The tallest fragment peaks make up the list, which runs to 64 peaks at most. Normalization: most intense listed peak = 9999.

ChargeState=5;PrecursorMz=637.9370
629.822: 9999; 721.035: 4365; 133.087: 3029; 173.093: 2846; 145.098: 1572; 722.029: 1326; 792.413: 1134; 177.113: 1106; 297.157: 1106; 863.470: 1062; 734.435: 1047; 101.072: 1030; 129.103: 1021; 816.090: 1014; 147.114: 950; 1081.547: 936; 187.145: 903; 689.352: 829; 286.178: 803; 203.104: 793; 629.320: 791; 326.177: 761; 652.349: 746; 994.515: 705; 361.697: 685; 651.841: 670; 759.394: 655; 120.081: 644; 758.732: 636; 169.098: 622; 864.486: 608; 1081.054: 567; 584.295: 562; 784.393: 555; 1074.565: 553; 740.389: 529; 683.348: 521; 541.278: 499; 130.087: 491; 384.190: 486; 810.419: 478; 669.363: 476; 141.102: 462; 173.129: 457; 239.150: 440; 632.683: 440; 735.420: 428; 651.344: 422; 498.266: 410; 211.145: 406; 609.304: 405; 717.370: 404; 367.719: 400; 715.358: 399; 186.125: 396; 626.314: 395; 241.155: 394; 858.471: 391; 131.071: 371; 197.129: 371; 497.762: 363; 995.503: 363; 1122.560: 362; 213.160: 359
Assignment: TALPAQSAATLPARTQETPSAQMEGFLNRK
Match confidence: good
Other possibilities: n/a
Cleavages seen: 13 of 29
Protein: Spectrin beta chain, non-erythrocytic 1 (SPTBN1, Q01082)
Protein's organism: Homo sapiens
Precursor neutral mass: 3184.649 Da
Stretches of unproven order: T1-A2, P4-S7, P12-T18, P19-A21, G25-R29
Annotated peaks:
* 101.07 = immonium Q
* 120.08 = immonium F
* 129.10 = y(1)-H2O
* 130.09 = y(1)-NH3
* 145.10 = a(2)
* 147.11 = y(1)
* 173.09 = b(2)
* 286.18 = b(3)
* 297.16 = int. PAQ
* 367.72 = y(6)^2
* 384.19 = int. PAQS
* 497.76 = y(8)^2
* 498.27 = y(8)^2+i
* 651.34 = b(7)-H2O
* 669.36 = b(7)
* 683.35 = int. PARTQE
* 689.35 = y(12)^2
* 721.04 = y(19)^3
* 734.44 = y(6)
* 740.39 = b(8)
* 758.73 = y(20)^3
* 792.41 = y(21)^3
* 816.09 = y(22)^3
* 863.47 = y(7)
* 994.52 = y(8)
* 1081.05 = y(19)^2
* 1081.55 = y(19)^2+i
* 1122.56 = y(9)

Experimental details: Organism of origin: Homo sapiens. Sample conditions: material: colorectal tissue, microdissected cells (FFPE); clinical group: cancer. Protease used: trypsin. How were the ions fragmented? By HCD.